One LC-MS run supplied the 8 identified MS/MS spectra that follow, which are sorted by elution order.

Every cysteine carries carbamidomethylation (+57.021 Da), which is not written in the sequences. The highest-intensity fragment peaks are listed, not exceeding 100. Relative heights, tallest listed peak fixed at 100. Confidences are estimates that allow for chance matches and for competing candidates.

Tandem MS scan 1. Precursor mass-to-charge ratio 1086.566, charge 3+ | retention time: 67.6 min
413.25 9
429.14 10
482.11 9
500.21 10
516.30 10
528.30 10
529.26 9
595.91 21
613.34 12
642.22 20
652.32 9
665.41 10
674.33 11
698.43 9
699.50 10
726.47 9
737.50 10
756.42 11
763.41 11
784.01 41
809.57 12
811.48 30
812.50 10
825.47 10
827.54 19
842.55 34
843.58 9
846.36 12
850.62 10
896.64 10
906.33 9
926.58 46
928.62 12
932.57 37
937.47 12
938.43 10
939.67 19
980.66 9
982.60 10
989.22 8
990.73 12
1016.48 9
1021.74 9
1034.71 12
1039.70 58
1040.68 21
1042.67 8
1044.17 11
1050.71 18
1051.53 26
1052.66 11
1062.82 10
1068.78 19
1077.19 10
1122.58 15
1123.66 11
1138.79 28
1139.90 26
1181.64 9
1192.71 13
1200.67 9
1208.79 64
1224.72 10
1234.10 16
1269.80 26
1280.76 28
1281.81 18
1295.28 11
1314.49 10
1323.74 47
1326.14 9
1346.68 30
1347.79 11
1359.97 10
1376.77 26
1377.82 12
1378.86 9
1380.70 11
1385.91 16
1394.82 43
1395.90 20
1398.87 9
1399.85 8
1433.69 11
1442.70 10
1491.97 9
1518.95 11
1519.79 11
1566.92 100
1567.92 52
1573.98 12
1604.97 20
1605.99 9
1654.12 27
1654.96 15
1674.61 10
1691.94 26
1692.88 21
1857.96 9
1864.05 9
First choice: EAIADLGGDPNKVNPLSPAEMVIDHSVIVEK (very strong)
Theoretical neutral mass: 3256.6649 Da
Share of listed intensity explained: 52%
Bond coverage: 15 of 30
Source protein: Aconitate hydratase (acnA, U1GJL3)
Matched peaks: b6 = 613.34; a8 = 699.50; b15-H2O++ = 737.50; y14++ = 784.01; y7 = 811.48; y7 iso1 = 812.50; y15++ = 827.54; b9 = 842.55; b9 iso1 = 843.58; y8 = 926.58; y17++ = 932.57; b10 = 939.67; y9 = 1039.70; y9 iso1 = 1040.68; y10 = 1138.79; b12 = 1181.64; y22++ = 1208.79; y11 = 1269.80; b13 = 1280.76; b13 iso1 = 1281.81; b14-H2O or b27-H2O++ = 1376.77; b27++ = 1385.91; b14 = 1394.82; b14 iso1 = 1395.90; y12 = 1398.87; y12 iso1 = 1399.85; b29++ or b15 = 1491.97; y14 = 1566.92; y14 iso1 = 1567.92; b16 = 1604.97; b16 iso1 = 1605.99; b17 = 1691.94; b17 iso1 = 1692.88; y17 = 1864.05

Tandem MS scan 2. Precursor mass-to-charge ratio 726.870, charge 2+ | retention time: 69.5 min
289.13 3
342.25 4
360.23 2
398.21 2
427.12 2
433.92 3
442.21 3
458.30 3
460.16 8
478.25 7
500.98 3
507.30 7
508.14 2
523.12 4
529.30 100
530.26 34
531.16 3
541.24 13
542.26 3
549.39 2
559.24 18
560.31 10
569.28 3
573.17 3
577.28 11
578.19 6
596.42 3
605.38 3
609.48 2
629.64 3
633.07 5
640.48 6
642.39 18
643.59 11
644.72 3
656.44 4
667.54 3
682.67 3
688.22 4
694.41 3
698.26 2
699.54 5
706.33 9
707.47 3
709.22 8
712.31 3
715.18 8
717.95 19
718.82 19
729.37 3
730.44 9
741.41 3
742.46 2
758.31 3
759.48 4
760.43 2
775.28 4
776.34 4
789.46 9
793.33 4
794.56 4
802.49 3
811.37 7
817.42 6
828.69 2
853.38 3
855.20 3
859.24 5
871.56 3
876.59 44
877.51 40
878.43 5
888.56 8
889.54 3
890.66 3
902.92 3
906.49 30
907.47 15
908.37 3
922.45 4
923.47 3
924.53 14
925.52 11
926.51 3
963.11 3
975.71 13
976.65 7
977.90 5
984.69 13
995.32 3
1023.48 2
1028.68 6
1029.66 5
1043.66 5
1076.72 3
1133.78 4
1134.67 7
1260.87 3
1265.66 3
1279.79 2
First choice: TSMGTVFSLPWAR (very strong)
Theoretical neutral mass: 1451.7231 Da
Share of listed intensity explained: 51%
Bond coverage: 6 of 12
Matched peaks: b5-H2O = 460.16; b5 = 478.25; y4 = 529.30; y4 iso1 = 530.26; b6-H2O = 559.24; b6 = 577.28; b6 iso1 = 578.19; y5 = 642.39; b7-H2O = 706.33; b7-H2O iso1 = 707.47; prec-H2O++ = 717.95; prec-NH3++ = 718.82; y6 = 729.37; b8-H2O = 793.33; b8 = 811.37; y7 = 876.59; b9-H2O = 906.49; b9-H2O iso1 = 907.47; b9 = 924.53; y8 = 975.71; y8 iso1 = 976.65; y9 = 1076.72

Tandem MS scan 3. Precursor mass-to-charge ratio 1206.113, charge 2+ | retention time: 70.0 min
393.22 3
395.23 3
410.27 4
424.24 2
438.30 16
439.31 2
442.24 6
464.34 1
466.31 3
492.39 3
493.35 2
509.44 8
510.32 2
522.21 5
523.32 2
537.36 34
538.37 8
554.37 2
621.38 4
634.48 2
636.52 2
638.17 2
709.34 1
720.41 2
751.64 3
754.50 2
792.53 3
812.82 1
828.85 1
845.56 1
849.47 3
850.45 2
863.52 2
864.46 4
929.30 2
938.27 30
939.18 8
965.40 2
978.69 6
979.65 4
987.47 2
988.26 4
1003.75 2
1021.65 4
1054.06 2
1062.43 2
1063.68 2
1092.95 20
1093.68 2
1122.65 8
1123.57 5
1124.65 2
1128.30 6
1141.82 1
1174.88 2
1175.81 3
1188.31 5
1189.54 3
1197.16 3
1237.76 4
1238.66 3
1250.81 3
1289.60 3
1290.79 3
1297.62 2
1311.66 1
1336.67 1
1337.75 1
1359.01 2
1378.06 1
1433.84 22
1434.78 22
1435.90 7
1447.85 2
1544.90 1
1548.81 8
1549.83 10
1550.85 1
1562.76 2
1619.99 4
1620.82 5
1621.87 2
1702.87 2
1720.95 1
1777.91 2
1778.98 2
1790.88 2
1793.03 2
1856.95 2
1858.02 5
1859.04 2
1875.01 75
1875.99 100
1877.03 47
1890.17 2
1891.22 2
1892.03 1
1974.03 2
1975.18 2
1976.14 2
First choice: VGAPLVPGTADPVDSADEVVEFAR (very strong)
Theoretical neutral mass: 2410.2016 Da
Share of listed intensity explained: 70%
Bond coverage: 16 of 23
Source protein: biotin carboxylase (H641_06855, U1F989)
Matched peaks: y3 = 393.22; a5 = 410.27; b5 = 438.30; b5 iso1 = 439.31; a6 = 509.44; y4 = 522.21; y4 iso1 = 523.32; b6 = 537.36; b6 iso1 = 538.37; y5 = 621.38; b7 = 634.48; y6 = 720.41; b9 = 792.53; y7 = 849.47; y7 iso1 = 850.45; b10 = 863.52; y18++ = 938.27; b11 = 978.69; b11 iso1 = 979.65; y21++ = 1092.95; y10 = 1122.65; y10 iso1 = 1123.57; y22++ = 1128.30; b13 = 1174.88; prec-H2O++ = 1197.16; y11 = 1237.76; y11 iso1 = 1238.66; b14 = 1289.60; y13 = 1433.84; y13 iso1 = 1434.78; b16 = 1447.85; y14 = 1548.81; b17 = 1562.76; y15 = 1619.99; y15 iso1 = 1620.82; b19 = 1790.88; y18-H2O = 1856.95; y18-NH3 = 1858.02; y18-NH3 iso1 = 1859.04; y18 = 1875.01; y18 iso1 = 1875.99; y19 = 1974.03; y19 iso1 = 1975.18

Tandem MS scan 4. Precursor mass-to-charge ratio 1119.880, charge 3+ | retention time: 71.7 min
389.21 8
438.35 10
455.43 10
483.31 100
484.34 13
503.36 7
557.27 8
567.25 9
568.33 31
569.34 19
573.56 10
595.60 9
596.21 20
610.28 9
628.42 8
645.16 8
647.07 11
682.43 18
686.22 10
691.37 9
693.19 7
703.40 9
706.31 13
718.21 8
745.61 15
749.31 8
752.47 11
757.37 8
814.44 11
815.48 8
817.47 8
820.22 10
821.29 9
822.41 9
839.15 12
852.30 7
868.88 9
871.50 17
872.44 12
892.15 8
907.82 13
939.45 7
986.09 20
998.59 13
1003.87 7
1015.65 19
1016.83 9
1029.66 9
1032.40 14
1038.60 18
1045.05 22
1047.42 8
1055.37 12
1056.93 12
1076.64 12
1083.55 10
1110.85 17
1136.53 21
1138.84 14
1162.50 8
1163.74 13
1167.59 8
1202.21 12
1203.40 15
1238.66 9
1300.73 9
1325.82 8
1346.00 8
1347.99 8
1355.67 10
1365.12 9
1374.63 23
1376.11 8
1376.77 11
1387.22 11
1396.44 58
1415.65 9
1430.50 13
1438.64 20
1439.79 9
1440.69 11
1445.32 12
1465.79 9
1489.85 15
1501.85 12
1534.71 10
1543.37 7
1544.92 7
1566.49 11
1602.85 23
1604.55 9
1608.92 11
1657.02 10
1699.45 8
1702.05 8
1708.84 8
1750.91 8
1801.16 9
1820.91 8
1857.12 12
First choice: IIIEVNSWQSEDLEGMHDVYQGFALPPNR (very strong)
Theoretical neutral mass: 3356.6136 Da
Share of listed intensity explained: 23%
Bond coverage: 12 of 28
Source protein: Acetyl-CoA hydrolase (L860_06380, A0A9X5R3K9)
Matched peaks: y4 = 483.31; y4 iso1 = 484.34; b5 = 568.33; b6 = 682.43; b7-NH3 = 752.47; y13++ = 757.37; y7 = 814.44; y8 = 871.50; y8 iso1 = 872.44; b9 = 1083.55; y10 = 1162.50; y21++ = 1202.21; y12 = 1376.77; y25++ = 1445.32; y27++ = 1566.49

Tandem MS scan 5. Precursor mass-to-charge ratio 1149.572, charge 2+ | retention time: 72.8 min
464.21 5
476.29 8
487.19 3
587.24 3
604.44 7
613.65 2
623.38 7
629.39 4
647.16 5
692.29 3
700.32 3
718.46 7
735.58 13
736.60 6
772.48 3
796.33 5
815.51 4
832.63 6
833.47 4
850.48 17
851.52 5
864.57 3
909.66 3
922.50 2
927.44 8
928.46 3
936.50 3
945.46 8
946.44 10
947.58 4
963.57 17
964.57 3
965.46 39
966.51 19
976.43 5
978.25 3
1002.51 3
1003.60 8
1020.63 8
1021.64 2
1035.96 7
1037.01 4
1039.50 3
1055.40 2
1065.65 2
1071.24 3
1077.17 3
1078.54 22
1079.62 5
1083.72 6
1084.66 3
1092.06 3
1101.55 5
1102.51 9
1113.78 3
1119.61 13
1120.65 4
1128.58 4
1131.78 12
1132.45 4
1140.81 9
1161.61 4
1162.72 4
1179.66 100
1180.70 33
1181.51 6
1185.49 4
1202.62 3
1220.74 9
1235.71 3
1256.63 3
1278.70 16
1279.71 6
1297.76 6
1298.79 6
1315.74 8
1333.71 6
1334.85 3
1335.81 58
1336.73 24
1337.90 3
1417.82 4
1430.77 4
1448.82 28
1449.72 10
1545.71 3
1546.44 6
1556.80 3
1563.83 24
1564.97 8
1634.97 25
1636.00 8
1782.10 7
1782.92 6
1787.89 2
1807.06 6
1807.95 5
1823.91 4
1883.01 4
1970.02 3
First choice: QVTSTFADLGVTIDDMQTSLR (very strong)
Theoretical neutral mass: 2297.1209 Da
Share of listed intensity explained: 69%
Bond coverage: 11 of 20
Source protein: ACT domain-containing protein (H641_07772, U1GBQ5)
Matched peaks: y4 = 476.29; y5 = 604.44; y6 or b7 = 735.58; b8 or y7 = 850.48; b9-H2O = 945.46; b9-NH3 = 946.44; b9 = 963.57; b9 iso1 = 964.57; y8 = 965.46; y8 iso1 = 966.51; b10-H2O = 1002.51; b10-NH3 = 1003.60; b10 = 1020.63; b10 iso1 = 1021.64; y9 = 1078.54; y9 iso1 = 1079.62; b11-H2O = 1101.55; b11 = 1119.61; b11 iso1 = 1120.65; prec-H2O++ = 1140.81; y10-H2O = 1161.61; y10 = 1179.66; y10 iso1 = 1180.70; b12-H2O = 1202.62; b12 = 1220.74; y11 = 1278.70; y11 iso1 = 1279.71; b13-H2O = 1315.74; b13 = 1333.71; b13 iso1 = 1334.85; y12 = 1335.81; y12 iso1 = 1336.73; y13 or b14 = 1448.82; y14 or b15 = 1563.83; y15 = 1634.97; y15 iso1 = 1636.00; y16 = 1782.10; y16 iso1 = 1782.92; y17 = 1883.01; y18 = 1970.02

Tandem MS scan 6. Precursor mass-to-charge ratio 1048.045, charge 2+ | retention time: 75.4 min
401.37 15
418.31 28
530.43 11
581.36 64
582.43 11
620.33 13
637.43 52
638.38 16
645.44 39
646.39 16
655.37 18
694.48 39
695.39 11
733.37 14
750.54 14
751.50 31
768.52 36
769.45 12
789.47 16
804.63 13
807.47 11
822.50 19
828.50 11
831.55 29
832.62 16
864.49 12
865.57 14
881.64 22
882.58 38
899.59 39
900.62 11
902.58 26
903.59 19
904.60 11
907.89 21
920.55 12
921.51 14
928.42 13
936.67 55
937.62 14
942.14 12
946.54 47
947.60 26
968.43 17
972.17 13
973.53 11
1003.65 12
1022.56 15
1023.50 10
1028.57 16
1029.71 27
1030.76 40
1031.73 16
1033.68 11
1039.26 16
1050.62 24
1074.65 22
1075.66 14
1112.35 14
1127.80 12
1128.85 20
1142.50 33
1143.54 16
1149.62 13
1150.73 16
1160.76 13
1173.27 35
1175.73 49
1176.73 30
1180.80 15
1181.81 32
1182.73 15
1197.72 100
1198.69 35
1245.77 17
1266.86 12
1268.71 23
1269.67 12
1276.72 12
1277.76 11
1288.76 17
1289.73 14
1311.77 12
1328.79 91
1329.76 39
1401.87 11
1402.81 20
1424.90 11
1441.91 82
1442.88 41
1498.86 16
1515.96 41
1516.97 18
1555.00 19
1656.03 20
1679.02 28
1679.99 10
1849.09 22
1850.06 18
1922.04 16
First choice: TAIFTCLLTQDSVDELIR (strong)
Theoretical neutral mass: 2094.0667 Da
Share of listed intensity explained: 23%
Bond coverage: 9 of 17
Matched peaks: y3 = 401.37; y4 = 530.43; y5 = 645.44; y5 iso1 = 646.39; b6 = 694.48; b6 iso1 = 695.39; b7-H2O = 789.47; b7 = 807.47; y7 = 831.55; y7 iso1 = 832.62; b8-H2O = 902.58; b8-H2O iso1 = 903.59; b8 = 920.55; y8 = 946.54; y8 iso1 = 947.60; b9-H2O = 1003.65; prec-H2O++ = 1039.26; y9 = 1074.65; y9 iso1 = 1075.66; b10 = 1149.62; y10 = 1175.73; y10 iso1 = 1176.73; y11 = 1288.76; y11 iso1 = 1289.73; y12 = 1401.87

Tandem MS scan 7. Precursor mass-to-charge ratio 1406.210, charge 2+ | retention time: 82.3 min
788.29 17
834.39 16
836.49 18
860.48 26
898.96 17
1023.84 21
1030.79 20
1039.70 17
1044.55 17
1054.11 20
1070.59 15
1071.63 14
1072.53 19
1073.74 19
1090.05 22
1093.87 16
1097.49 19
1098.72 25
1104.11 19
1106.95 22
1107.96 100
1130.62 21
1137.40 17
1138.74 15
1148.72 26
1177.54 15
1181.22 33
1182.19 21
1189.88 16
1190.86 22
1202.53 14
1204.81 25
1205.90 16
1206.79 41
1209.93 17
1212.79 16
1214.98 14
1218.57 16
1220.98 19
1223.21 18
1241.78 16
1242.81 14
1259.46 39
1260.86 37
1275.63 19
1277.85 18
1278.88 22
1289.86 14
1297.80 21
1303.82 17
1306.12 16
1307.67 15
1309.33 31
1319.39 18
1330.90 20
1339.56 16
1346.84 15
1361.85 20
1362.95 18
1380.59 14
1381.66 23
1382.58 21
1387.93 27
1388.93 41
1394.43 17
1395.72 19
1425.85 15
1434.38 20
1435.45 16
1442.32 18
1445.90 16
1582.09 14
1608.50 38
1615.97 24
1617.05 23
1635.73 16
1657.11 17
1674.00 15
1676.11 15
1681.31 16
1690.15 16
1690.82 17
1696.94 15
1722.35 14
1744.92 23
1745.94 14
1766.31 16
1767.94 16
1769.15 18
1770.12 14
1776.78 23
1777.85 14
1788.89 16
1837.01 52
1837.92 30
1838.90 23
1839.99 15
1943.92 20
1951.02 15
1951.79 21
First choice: FIQMYGEVVEGIDAHVYEDALTALK (strong)
Theoretical neutral mass: 2810.3837 Da
Share of listed intensity explained: 10%
Bond coverage: 7 of 24
Matched peaks: y8 = 860.48; y11 = 1259.46; y12 = 1330.90; y13 = 1445.90; y15 = 1615.97; y15 iso1 = 1617.05; y16 = 1744.92; y16 iso1 = 1745.94; b16 = 1788.89

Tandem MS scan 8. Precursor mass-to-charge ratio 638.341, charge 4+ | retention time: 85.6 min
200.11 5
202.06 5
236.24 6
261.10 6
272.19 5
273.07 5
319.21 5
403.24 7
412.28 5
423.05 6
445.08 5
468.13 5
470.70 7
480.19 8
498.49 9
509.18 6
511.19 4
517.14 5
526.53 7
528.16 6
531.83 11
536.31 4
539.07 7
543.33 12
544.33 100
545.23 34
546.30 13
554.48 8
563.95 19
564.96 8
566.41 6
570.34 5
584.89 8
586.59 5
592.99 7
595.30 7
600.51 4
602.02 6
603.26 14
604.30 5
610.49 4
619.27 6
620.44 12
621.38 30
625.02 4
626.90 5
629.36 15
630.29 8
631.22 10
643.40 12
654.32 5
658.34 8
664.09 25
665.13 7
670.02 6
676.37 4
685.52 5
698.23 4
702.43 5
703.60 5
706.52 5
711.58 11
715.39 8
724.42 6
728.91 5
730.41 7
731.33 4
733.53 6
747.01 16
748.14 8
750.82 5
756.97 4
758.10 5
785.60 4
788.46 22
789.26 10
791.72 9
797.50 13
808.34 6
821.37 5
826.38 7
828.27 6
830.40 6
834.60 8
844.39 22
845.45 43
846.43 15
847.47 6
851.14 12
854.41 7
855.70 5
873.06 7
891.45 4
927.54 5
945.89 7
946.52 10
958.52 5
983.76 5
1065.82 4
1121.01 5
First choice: KSDPALQVHVAFQATLNSVPADGGK (very strong)
Theoretical neutral mass: 2549.3238 Da
Share of listed intensity explained: 33%
Bond coverage: 9 of 24
Matched peaks: y3 = 261.10; b14+++ = 498.49; y6 = 544.33; y6 iso1 = 545.23; y13-H2O++ = 620.44; y13++ = 629.36; y7 = 643.40; b13++ = 711.58; y8 = 730.41; y8 iso1 = 731.33; b14++ = 747.01; b15++ = 797.50; y9 = 844.39; b16-H2O++ or b16-NH3++ = 845.45

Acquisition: The sample was obtained from Cutibacterium granulosum DSM 20700. Digestion protease: trypsin. Tandem mass spectra were obtained on Orbitrap Fusion Lumos by means of CID fragmentation. Low-resolution MS/MS; allow 0.5 m/z on fragment masses.